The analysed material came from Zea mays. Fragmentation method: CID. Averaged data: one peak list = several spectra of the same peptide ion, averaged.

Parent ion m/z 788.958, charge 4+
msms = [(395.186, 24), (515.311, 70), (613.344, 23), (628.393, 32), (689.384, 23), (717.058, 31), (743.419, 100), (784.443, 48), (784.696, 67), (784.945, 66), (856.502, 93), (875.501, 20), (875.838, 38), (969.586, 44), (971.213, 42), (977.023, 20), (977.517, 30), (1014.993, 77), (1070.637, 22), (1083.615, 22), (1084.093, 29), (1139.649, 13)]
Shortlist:
* QISTVPIHLSIFSPHVVNLTLIDLPGLTK (0.90)
Modifications: none; Chemical formula: C147H242N36O40; Calculated monoisotopic mass: 3151.8009 Da; Explained intensity: 77%; Order not fixed by the main ion series: Q1-I2, S3-V5, P6-L19, P25-K29
Interpreted peaks: 515.31: y5 | 628.39: y6 | 743.42: y7 | 784.44: parent-H2O⁴⁺ | 784.70: parent-NH3⁴⁺ | 784.95: parent-NH3⁴⁺+i | 856.50: y8 | 875.50: y24³⁺ | 875.84: y24³⁺+i | 969.59: y9 | 971.21: y27³⁺ | 977.02: b18-NH3²⁺ | 977.52: b18-NH3²⁺+i | 1070.64: y10 | 1084.09: b20-NH3²⁺